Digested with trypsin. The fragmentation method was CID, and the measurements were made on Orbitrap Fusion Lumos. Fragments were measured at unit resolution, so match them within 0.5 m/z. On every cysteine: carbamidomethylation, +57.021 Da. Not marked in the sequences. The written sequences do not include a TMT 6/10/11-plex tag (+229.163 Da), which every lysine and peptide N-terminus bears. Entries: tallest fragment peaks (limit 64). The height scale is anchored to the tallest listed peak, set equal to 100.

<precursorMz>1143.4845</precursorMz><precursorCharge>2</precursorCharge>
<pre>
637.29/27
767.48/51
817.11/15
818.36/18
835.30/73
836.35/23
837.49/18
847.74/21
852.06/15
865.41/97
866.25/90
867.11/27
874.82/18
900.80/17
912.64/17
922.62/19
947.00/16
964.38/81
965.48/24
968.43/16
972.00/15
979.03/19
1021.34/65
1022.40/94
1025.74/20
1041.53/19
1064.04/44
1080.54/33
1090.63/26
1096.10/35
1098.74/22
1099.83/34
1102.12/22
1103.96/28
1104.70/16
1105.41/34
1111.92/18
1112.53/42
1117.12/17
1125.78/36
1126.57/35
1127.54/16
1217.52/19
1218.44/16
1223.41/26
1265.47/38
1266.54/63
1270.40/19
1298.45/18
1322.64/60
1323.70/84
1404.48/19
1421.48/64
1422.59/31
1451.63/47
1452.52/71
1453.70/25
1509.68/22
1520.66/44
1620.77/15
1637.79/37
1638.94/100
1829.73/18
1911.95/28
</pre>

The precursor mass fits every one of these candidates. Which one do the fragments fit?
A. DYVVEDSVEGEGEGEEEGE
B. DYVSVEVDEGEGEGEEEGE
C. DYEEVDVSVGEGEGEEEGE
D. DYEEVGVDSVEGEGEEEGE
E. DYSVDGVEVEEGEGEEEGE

Final answer: D, DYEEVGVDSVEGEGEEEGE.

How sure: firm, 99%
Peak annotations:
  865.41 b5
  964.38 y9
  835.30 y8
  1421.48 y14
  1322.64 b10
  1451.63 b11
  1520.66 y15
  1265.47 y12
  1637.79 b13
  1422.59 y14 M+1
  637.29 b3
  965.48 y9 M+1
  836.35 y8 M+1
  922.62 b6